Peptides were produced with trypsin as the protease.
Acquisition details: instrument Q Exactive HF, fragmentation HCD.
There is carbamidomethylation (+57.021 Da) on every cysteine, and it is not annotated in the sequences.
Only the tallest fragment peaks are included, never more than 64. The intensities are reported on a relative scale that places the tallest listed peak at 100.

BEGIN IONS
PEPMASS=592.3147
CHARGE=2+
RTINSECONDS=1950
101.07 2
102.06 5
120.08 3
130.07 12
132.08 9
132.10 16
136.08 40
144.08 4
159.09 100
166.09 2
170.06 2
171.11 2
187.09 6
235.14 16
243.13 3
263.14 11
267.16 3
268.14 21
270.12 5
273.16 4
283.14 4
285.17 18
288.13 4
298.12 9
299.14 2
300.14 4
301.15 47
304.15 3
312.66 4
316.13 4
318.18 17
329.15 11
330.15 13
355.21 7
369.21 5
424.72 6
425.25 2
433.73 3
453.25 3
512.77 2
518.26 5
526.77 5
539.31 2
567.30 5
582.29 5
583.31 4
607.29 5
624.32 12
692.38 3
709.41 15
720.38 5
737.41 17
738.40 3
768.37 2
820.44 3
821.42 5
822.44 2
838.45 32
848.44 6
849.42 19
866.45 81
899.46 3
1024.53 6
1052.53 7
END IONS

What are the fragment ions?
| m/z | ion |
|---|---|
| 132.10 | y1 |
| 318.18 | y2 |
| 899.46 | y8 |
| 285.17 | b2 |
| 567.30 | b5 |
| 624.32 | b6 |
| 312.66 | b6^2+ |
| 737.41 | b7 |
| 369.21 | b7^2+ |
| 866.45 | b8 |
| 433.73 | b8^2+ |
| 1052.53 | b9 |
| 526.77 | b9^2+ |
| 267.16 | b2-H2O |
| 268.14 | b2-NH3 |
| 607.29 | b6-NH3 |
| 304.15 | b6-NH3^2+ |
| 720.38 | b7-NH3 |
| 848.44 | b8-H2O |
| 849.42 | b8-NH3 |
| 424.72 | b8-H2O^2+ |
| 518.26 | b9-NH3^2+ |
| 101.07 | a1 |
| 539.31 | a5 |
| 709.41 | a7 |
| 838.45 | a8 |
| 1024.53 | a9 |
| 583.31 | p-H2O^2+ |
| 171.11 | internal GL |
| 243.13 | internal LE |
| 283.14 | internal PGQ |
| 288.13 | internal EW-CO |
| 298.12 | internal EW-H2O |
| 316.13 | internal EW |
| 453.25 | internal PGQGL |
| 582.29 | internal PGQGLE |
| 102.06 | imm(E) |
| 159.09 | imm(W) |

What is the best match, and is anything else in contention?
QRPGQGLEWI (firm)

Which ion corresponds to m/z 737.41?
m/z 737.41 is labelled b7, which refers to the first 7 residues (QRPGQGL), charge 1+.

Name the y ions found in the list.
y1, y2 and y8.

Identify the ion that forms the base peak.
At m/z 159.09 the ion is imm(W), which denotes the immonium ion of tryptophan.